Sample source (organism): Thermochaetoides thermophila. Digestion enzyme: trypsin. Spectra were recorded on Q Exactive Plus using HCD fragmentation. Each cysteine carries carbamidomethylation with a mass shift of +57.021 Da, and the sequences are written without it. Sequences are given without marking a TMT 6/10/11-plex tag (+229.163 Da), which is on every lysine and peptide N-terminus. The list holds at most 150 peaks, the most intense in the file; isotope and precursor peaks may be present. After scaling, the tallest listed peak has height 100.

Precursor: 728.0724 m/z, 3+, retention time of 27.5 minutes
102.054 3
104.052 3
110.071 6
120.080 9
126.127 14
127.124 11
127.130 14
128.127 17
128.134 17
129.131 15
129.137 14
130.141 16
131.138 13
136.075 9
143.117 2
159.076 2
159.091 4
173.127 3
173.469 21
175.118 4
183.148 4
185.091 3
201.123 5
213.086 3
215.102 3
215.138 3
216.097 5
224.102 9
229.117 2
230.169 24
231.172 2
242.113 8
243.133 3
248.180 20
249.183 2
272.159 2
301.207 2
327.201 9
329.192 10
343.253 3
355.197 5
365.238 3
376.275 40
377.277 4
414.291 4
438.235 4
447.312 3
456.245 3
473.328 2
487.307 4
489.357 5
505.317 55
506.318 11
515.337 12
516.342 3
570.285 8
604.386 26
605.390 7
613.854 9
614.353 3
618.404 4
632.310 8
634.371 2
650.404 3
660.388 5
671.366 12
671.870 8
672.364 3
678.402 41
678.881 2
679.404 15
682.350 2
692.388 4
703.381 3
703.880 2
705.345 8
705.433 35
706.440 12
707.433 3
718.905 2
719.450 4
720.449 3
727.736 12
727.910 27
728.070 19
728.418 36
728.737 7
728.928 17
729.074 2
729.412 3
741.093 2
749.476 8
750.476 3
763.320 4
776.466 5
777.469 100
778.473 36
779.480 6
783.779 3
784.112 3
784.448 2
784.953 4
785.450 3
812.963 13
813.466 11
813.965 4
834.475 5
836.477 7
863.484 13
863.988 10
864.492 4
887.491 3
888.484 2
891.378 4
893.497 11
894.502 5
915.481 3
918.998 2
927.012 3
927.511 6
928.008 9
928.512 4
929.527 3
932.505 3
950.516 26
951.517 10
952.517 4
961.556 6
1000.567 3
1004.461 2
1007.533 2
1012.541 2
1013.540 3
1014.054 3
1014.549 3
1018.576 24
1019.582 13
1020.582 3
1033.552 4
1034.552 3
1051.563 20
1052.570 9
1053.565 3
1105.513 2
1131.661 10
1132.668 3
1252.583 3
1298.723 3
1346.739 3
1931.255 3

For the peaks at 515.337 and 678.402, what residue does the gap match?
The gap amounts to 163.065; the matching residue is tyrosine (Y) at residue mass 163.063.

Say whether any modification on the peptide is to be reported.
No, nothing to report.

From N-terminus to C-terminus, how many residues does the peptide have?
17 residues in total.

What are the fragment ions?
376.28 y1 +K, 505.32 y2 +E, 604.39 y3 +V, 705.43 y4 +T, 836.48 y5 +M, 893.50 y6 +G, 950.52 y7 +G, 1051.56 y8 +T, 703.38 y12++, 301.21 b1 +A, 414.29 b2 +L, 515.34 b3 +T, 678.40 b4 +Y, 777.47 b5 +V, 961.56 b7 +PS, 1018.58 b8 +G, 1131.66 b9 +I, 1346.74 b12 +TGG, 487.31 y2-H2O, 932.51 y7-H2O, 1033.55 y8-H2O, 660.39 b4-H2O, 1000.57 b8-H2O, 650.40 a4, 749.48 a5, 159.08 int(TG), 173.13 int(TV-CO), 185.09 int(PS), 201.12 int(TV), 215.14 int(LT), 216.10 int(TGG), 224.10 int(PSG-H2O), 229.12 int(VE), 242.11 int(PSG), 272.16 int(GIT), 355.20 int(PSGI), 456.25 int(PSGIT), 102.05 immonium E, 104.05 immonium M, 136.08 immonium Y, 230.17 tag ion, 126.13 reporter, 127.12 reporter, 127.13 reporter, 128.13 reporter, 128.13 reporter, 129.13 reporter, 129.14 reporter, 130.14 reporter, 131.14 reporter, 231.17 tag ion 13C, 377.28 y1 13C, 506.32 y2 13C, 516.34 b3 13C, 605.39 y3 13C, 679.40 b4 13C, 703.88 y12++ 13C, 706.44 y4 13C, 750.48 a5 13C, 778.47 b5 13C, 779.48 b5 13C2, 894.50 y6 13C, 951.52 y7 13C, 952.52 y7 13C2, 1019.58 b8 13C, 1020.58 b8 13C2, 1034.55 y8-H2O 13C, 1052.57 y8 13C, 1053.57 y8 13C2, 1132.67 b9 13C

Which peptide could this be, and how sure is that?
ALTYVPSGITGGMTVEK
Chance of being right: 0.90

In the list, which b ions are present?
b1, b2, b3, b4, b5, b7, b8, b9 and b12.

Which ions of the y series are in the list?
y1, y2, y3, y4, y5, y6, y7, y8 and y12.

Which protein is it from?
Glyoxal oxidase-like protein (CTHT_0053960, G0SBL0, Chaetomium thermophilum), residues 155 to 171.